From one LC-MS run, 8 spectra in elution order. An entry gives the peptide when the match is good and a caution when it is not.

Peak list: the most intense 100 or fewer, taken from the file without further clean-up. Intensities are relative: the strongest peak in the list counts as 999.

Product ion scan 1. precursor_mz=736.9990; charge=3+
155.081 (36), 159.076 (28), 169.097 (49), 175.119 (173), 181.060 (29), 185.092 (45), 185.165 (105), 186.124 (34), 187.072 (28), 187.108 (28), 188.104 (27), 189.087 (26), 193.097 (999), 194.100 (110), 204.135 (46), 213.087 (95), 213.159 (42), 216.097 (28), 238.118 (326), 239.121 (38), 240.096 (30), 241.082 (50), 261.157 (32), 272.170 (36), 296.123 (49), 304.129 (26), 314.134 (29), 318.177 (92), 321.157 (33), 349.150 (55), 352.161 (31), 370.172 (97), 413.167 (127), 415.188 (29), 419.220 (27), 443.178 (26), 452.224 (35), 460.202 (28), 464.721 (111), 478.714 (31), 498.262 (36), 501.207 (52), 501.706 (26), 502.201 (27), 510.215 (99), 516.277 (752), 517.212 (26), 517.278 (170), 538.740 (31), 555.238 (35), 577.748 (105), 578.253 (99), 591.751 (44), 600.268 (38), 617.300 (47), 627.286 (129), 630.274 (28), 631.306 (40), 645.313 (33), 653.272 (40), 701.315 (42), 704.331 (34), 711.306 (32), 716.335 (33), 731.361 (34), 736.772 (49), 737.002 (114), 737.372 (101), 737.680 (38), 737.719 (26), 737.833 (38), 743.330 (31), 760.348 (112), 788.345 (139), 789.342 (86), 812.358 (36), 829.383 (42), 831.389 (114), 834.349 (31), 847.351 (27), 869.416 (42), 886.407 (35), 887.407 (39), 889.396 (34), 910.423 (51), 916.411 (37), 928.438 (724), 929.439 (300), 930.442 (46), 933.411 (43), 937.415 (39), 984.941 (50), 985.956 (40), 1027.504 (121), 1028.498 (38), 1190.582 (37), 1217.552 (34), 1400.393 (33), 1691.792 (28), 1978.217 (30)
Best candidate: (cam)-YQEEM(ox)KHYVPAEDPTGGGK (45%); else (cam)-YQEEMKH(ox)YVPAEDPTGGGK (10%); else YQEEM(ox)KH(cam)YVPAEDPTGGGK (5%)
Too few site-determining ions to place the modification firmly.
Assignments for the first candidate:
193.097 a1
516.277 y6
928.438 y10
929.439 y10 13C
517.278 y6 13C
413.167 int PAED
1027.504 y11
737.002 precursor^3+
831.389 y9
760.348 y8
464.721 y10^2+
194.100 a1 13C
510.215 b7^2+
370.172 int PTGGG
213.087 int DP
318.177 y4
349.150 b2
501.207 b7-18^2+
910.423 y10-18
296.123 int DPT-18
169.097 int PA
930.442 y10 13C2
204.135 y2
185.092 int DP-28
591.751 b8^2+
631.306 y7
937.415 b15-18^2+
1028.498 y11 13C
1190.582 y12
498.262 y6-18
1217.552 b9-64
186.124 y2-18
321.157 a2
261.157 y3
743.330 y8-17
314.134 int DPT
159.076 int TG
187.108 y2-17
216.097 int TGG
847.351 b13^2+
419.220 y5
443.178 int EDPT
501.706 b7-18^2+ 13C

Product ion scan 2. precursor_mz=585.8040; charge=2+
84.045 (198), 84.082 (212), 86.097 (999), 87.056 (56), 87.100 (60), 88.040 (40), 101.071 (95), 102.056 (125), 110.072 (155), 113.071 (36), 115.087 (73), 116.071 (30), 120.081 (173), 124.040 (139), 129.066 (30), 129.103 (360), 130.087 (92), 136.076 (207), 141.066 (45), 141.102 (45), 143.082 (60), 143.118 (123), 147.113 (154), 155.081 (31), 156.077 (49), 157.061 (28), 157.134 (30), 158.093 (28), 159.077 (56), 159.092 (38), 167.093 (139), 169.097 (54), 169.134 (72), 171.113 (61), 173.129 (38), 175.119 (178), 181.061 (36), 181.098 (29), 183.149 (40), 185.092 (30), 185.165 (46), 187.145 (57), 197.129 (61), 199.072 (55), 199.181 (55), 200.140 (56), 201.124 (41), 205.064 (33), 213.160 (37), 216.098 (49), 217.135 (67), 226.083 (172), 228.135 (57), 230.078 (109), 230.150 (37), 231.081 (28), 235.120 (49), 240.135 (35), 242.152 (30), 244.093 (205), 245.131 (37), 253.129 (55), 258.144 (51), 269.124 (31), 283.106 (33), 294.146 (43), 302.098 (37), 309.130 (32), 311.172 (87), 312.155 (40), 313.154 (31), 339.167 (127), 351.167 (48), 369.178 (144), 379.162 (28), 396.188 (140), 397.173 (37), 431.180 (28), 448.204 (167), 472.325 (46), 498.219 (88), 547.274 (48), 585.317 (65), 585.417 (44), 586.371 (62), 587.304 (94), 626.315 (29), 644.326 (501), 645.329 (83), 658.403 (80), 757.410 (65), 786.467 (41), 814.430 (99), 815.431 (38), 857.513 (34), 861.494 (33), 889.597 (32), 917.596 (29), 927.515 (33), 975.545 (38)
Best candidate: ENLGLPVD(cam)EK (75%)
Assignments:
86.097 imm. L/I
644.326 y5
129.103 y1-18
84.082 imm. K-17
244.093 b2
84.045 imm. E-18
226.083 b2-18
448.204 y3
147.113 y1
369.178 int PVD(cam)
396.188 b4-18
339.167 b3-18
102.056 a1
814.430 y7
130.087 y1-17
498.219 int PVD(cam)E
645.329 y5 13C
757.410 y6
87.100 imm. L/I 13C
87.056 imm. N
258.144 y2-18
216.098 a2
547.274 y4
815.431 y7 13C
397.173 b4-17
927.515 y8
626.315 y5-18
431.180 y3-17

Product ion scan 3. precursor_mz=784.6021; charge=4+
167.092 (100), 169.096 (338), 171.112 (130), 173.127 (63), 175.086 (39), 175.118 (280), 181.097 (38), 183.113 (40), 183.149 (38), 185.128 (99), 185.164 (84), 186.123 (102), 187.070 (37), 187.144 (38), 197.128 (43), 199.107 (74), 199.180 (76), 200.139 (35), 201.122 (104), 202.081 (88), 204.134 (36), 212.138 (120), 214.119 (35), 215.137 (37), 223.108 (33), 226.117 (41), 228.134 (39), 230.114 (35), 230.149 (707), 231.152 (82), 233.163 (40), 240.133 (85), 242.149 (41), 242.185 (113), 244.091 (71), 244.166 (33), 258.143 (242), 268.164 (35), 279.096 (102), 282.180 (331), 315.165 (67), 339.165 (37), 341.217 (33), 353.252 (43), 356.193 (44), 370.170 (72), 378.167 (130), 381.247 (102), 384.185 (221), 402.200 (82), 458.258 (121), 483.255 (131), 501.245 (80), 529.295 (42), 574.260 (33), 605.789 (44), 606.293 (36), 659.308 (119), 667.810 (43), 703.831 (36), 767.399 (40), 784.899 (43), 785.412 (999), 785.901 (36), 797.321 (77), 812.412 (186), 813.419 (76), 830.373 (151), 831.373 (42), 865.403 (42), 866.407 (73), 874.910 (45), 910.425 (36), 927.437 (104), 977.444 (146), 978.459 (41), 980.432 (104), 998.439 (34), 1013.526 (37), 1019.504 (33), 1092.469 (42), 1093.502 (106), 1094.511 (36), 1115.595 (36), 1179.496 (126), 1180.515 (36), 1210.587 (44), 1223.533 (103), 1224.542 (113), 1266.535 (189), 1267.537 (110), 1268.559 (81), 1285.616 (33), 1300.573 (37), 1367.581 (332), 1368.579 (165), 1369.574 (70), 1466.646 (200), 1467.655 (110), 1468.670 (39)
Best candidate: (cam)-HPGSHVTFVSNNAYENTPESLGEC(cam)FER (20%); else HPGSH(cam)VTFVSNNAYENTPESLGEC(cam)FER (10%); else H(cam)PGSHVTFVSNNAYENTPESLGEC(cam)FER (10%)
Too few site-determining ions to place the modification firmly.
Assignments for the first candidate:
175.118 y1
659.308 b12-17^2+
1224.542 y10 13C
980.432 y8-17
1223.533 y10
167.092 a1
501.245 b9-18^2+
797.321 y6
667.810 b12^2+
226.117 y3^2+
175.086 b3^2+
910.425 y7
1019.504 b9

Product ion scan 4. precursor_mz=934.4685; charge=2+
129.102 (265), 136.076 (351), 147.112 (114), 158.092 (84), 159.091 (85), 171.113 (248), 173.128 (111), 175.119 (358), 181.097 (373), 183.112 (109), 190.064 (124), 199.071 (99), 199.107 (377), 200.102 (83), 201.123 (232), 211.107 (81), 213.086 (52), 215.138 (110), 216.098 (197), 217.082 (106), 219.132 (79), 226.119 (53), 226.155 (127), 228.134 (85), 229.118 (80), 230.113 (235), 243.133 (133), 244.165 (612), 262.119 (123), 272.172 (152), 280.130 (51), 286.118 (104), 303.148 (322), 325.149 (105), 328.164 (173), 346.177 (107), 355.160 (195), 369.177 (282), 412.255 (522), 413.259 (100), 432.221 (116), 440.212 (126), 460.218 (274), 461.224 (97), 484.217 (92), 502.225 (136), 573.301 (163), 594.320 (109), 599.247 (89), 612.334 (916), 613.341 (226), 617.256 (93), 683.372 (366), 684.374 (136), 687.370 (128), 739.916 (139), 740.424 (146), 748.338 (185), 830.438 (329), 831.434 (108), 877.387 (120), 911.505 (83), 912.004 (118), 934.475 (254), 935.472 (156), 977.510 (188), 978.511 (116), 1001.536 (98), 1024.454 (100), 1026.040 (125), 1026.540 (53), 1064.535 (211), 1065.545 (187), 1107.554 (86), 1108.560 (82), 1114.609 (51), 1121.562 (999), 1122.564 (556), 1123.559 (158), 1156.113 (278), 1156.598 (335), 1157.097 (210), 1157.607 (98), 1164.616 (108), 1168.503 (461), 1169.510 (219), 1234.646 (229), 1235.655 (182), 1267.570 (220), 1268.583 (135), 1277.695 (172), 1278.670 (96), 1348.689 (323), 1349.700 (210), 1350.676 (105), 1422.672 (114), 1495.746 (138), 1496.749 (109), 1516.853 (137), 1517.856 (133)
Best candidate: SSPTFNLGSFFAP(ox)SPAPK (90%)
Assignments:
1121.562 y11
612.334 y6
244.165 y2
1122.564 y11 13C
412.255 y4
683.372 y7
830.438 y8
1348.689 y13
369.177 int AP(ox)SP
460.218 int PTFN
129.102 y1-18
1234.646 y12
613.341 y6 13C
1064.535 y10
1349.700 y13 13C
355.160 b4-18
977.510 y9
1065.545 y10 13C
1235.655 y12 13C
328.164 int PTF-18
573.301 int PTFNL
1123.559 y11 13C2
1495.746 y14
684.374 y7 13C
502.225 b5-18
226.155 y2-18
432.221 int FNLG
978.511 y9 13C
147.112 y1
1496.749 y14 13C
594.320 y6-18
346.177 int PTF
413.259 y4 13C
461.224 int PTFN 13C
617.256 b6-17

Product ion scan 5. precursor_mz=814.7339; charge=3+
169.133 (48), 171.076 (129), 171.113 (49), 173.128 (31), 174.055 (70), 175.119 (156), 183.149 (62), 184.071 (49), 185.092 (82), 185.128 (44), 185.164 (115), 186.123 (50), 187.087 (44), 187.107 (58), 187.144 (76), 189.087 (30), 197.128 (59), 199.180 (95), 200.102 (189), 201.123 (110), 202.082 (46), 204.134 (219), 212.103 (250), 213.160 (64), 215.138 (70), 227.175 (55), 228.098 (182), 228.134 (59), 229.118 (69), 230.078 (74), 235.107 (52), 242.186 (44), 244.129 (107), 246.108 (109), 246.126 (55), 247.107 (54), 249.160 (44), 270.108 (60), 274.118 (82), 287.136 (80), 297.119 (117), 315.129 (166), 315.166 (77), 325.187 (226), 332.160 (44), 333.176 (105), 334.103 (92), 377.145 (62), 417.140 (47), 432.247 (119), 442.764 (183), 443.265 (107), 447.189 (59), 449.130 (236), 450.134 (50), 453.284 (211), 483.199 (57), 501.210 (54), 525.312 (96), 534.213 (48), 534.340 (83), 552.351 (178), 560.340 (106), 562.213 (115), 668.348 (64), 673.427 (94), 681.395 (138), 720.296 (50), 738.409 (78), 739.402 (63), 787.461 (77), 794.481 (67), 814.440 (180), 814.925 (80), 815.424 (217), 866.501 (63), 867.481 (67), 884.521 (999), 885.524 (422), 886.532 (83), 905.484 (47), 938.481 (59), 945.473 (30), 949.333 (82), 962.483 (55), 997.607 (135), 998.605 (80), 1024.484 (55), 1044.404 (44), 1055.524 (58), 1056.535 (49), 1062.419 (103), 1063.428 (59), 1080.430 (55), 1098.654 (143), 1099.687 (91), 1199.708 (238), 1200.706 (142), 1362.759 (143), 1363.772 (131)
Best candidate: SGTSWDDW(diox)LYTTLPNLKVEGK (85%)
Assignments:
884.521 y8
885.524 y8 13C
1199.708 y11
449.130 int DDW(diox)
325.187 int LPN
204.134 y2
453.284 int PNLK
442.764 y8^2+
228.098 b3-18
552.351 int PNLKV
315.129 b4-18
1098.654 y10
1362.759 y12
1200.706 y11 13C
681.395 int PNLKVE
997.607 y9
1363.772 y12 13C
432.247 y4
562.213 int DDW(diox)L
246.108 b3
443.265 y8^2+ 13C
560.340 y5
333.176 y3
1062.419 b9-18
673.427 y6
886.532 y8 13C2
949.333 b8-18
998.605 y9 13C
315.166 y3-18
787.461 y7
867.481 y8-17
866.501 y8-18
447.189 int DW(diox)L
1063.428 b9-18 13C
187.107 y2-17
1055.524 b18^2+
962.483 y16^2+
1080.430 b9
501.210 b5-18
186.123 y2-18
450.134 int DDW(diox) 13C
417.140 int WDD

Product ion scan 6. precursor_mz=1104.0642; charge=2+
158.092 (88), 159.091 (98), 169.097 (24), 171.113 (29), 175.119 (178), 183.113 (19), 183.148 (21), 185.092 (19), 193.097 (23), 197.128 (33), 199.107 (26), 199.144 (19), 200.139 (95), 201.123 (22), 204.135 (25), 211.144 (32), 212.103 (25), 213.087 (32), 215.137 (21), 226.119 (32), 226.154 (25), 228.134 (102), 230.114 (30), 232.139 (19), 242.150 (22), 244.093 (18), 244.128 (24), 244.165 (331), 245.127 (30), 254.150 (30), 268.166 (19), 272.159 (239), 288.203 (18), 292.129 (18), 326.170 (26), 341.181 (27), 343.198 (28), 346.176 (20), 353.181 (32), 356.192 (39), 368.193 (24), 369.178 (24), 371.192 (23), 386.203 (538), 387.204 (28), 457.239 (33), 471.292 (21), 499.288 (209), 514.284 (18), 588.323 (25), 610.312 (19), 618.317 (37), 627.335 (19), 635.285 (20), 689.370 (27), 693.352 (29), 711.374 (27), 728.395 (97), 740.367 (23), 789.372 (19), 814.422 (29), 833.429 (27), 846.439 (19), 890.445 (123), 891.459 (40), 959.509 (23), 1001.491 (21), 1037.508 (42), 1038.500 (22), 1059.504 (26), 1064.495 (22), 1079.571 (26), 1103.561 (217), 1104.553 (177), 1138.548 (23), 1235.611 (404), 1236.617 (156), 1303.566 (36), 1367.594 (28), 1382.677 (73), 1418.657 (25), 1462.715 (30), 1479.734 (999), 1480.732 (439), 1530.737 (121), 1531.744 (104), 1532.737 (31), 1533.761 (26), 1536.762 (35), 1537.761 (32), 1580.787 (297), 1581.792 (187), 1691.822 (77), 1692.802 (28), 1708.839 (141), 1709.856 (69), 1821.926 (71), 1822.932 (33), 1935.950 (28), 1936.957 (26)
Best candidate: (cam)-TLNLQTPFPTFGGSTGGWLR (70%)
Assignments:
1479.734 y14
386.203 b3
1480.732 y14 13C
1235.611 y12
244.165 a2
1580.787 y15
272.159 b2
499.288 b4
1581.792 y15 13C
175.119 y1
1236.617 y12 13C
1708.839 y16
890.445 y9
228.134 int LN
159.091 imm. W
728.395 b6
200.139 int LN-28
158.092 y1-17
1691.822 y16-17
1382.677 y13
1821.926 y17
1709.856 y16 13C
1037.508 y10
356.192 int NLQ
618.317 y12^2+
457.239 int NLQT
1822.932 y17 13C
1462.715 y14-17
245.127 int PF
254.150 b2-18
230.114 int QT
171.113 int TP-28
1935.950 y18
387.204 b3 13C
343.198 int LQT
711.374 b6-17
689.370 y6
833.429 y8
1936.957 y18 13C
199.107 int TP
212.103 int QT-18
588.323 y5
369.178 b3-17
368.193 b3-18
740.367 y14^2+
1138.548 y11
242.150 int LQ
471.292 a4
346.176 int TPF
627.335 b5
610.312 b5-17
514.284 y4-17
288.203 y2

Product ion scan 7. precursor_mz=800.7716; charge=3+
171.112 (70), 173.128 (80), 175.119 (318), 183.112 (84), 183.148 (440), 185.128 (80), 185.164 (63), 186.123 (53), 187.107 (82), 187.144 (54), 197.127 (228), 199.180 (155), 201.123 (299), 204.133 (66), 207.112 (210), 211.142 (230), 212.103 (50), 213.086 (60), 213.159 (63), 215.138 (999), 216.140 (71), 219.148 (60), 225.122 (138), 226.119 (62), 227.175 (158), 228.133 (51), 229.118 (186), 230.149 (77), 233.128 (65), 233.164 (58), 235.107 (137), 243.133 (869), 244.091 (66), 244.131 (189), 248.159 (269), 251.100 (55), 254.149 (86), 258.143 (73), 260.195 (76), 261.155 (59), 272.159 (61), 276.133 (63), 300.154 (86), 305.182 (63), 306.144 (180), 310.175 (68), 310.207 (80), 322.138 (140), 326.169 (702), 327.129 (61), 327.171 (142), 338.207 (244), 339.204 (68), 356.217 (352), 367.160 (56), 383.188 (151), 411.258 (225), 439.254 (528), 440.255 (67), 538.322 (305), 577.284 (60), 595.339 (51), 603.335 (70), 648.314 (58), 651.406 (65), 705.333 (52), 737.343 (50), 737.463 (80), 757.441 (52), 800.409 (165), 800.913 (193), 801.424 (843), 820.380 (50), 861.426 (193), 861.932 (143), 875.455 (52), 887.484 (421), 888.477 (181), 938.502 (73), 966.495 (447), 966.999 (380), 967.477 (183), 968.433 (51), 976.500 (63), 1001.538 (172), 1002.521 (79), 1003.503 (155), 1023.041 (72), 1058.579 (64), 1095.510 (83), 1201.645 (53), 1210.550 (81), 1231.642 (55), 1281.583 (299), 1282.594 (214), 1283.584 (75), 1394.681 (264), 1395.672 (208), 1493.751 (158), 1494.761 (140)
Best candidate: EILLPIDIVIADKFD(cam)AEAETK (45%); else EILLPIDIVIADK(cam)FDAEAETK (10%); else EILLPIDIVIAD(cam)KFDAEAETK (10%)
Too few site-determining ions to place the modification firmly.
Assignments for the first candidate:
215.138 a2
243.133 b2
326.169 int PID
439.254 int LPID
966.495 y17^2+
966.999 y17^2+ 13C
356.217 b3
538.322 int PIDIV
1281.583 y11
248.159 y2
1394.681 y12
338.207 b3-18
1282.594 y11 13C
861.426 y15^2+
1493.751 y13
861.932 y15^2+ 13C
327.171 int PID 13C
1494.761 y13 13C
225.122 b2-18
300.154 int IAD
1095.510 y9
1210.550 y10
230.149 y2-18
1023.041 y18^2+
216.140 a2 13C
440.255 int LPID 13C
651.406 int PIDIVI
577.284 y5
648.314 y6
820.380 y7

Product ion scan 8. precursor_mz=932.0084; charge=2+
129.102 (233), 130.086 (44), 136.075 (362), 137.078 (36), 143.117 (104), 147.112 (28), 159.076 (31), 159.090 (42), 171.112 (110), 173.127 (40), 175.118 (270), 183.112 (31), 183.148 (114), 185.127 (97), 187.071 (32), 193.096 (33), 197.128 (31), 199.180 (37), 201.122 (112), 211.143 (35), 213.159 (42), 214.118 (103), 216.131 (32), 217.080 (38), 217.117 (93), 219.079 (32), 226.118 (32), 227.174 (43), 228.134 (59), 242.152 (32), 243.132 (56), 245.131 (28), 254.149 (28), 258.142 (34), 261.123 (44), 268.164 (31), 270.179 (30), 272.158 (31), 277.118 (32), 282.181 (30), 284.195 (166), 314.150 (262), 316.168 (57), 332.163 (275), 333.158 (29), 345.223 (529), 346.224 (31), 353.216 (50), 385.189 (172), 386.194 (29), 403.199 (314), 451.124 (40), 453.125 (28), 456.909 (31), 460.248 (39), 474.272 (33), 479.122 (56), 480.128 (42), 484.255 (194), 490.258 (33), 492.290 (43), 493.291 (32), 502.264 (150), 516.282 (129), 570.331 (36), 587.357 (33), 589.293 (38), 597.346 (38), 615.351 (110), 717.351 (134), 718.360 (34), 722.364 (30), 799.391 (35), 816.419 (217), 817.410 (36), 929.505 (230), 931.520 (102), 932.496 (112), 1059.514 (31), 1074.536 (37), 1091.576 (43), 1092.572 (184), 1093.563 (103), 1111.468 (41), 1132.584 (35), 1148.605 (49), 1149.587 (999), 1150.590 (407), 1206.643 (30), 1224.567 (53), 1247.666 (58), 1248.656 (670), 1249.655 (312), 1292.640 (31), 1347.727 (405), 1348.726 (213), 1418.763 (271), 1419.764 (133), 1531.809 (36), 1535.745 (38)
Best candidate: ISMLAVVGYLVQEN(deam)GIR (99%)
Assignments:
1149.587 y10
1248.656 y11
345.223 y3
1150.590 y10 13C
1347.727 y12
136.075 imm. Y
403.199 int SMLA
1249.655 y11 13C
332.163 b3
1418.763 y13
175.118 y1
314.150 b3-18
929.505 y8
816.419 y7
1348.726 y12 13C
1092.572 y9
284.195 int LAV
717.351 y6
1419.764 y13 13C
516.282 b5
201.122 b2
615.351 b6
171.112 int AV
143.117 int AV-28
185.127 int LA
228.134 int VQ
316.168 int MLA
213.159 int LV
173.127 a2
460.248 y4
589.293 y5
597.346 b6-18
137.078 imm. Y 13C
799.391 y7-17
718.360 y6 13C
587.357 a6
219.079 int SM
183.112 b2-18
346.224 y3 13C
270.179 int AVV
245.131 int ML

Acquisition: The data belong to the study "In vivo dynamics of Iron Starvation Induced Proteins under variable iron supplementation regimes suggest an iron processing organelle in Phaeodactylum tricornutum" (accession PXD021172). The sample was taken from Phaeodactylum tricornutum. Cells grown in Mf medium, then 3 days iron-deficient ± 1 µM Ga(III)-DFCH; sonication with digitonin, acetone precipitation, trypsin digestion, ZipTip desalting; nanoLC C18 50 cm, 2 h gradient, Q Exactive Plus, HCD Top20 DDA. Experimental condition: material: cells. The protease here was trypsin. Acquisition was done on Q Exactive Plus.